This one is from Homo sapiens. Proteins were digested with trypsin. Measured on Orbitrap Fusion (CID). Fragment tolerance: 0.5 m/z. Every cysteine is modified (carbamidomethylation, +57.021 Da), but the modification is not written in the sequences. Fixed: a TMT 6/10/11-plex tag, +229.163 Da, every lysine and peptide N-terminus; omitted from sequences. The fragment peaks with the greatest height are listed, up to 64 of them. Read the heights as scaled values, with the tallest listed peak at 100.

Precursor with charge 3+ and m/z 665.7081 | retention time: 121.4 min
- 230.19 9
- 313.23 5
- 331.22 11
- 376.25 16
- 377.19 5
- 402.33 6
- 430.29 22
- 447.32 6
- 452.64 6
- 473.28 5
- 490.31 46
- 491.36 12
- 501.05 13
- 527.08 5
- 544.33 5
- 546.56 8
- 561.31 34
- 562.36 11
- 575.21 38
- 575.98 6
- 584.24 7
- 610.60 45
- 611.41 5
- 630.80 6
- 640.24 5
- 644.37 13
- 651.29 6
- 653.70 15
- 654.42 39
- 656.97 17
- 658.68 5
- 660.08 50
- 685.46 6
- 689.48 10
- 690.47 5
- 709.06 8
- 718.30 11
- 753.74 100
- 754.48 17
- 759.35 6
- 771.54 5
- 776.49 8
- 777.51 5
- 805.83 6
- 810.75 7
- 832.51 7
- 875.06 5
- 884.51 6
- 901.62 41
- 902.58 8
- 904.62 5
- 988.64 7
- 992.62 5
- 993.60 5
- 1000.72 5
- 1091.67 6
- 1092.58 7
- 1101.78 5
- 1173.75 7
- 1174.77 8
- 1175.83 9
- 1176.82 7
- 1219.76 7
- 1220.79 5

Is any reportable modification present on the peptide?
Negative.

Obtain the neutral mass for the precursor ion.
With 1.00728 as the proton mass, (m/z − 1.00728) × 3 = 1994.102 Da.

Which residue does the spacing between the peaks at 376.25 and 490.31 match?
Subtraction gives 114.06, which matches the residue mass of asparagine (N) (114.04).

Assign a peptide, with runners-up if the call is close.
1) AGILTFCVGASQANK (0.99)

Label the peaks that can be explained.
376.25 = y1 | 377.19 = y1 13C | 473.28 = y2-17 | 490.31 = y2 | 491.36 = y2 13C | 544.33 = y3-17 | 561.31 = y3 | 562.36 = y3 13C | 575.21 = b9^2 | 610.60 = b10^2 | 653.70 = b11^2 | 660.08 = precursor-18^3 | 685.46 = b5 | 689.48 = y4 | 690.47 = y4 13C | 718.30 = b12^2 | 753.74 = b13^2 | 776.49 = y5 | 777.51 = y5 13C | 832.51 = b6 | 904.62 = y7 | 992.62 = b7 | 1091.67 = b8 | 1219.76 = b10 | 1220.79 = b10 13C

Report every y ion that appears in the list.
y1, y2, y3, y4, y5 and y7.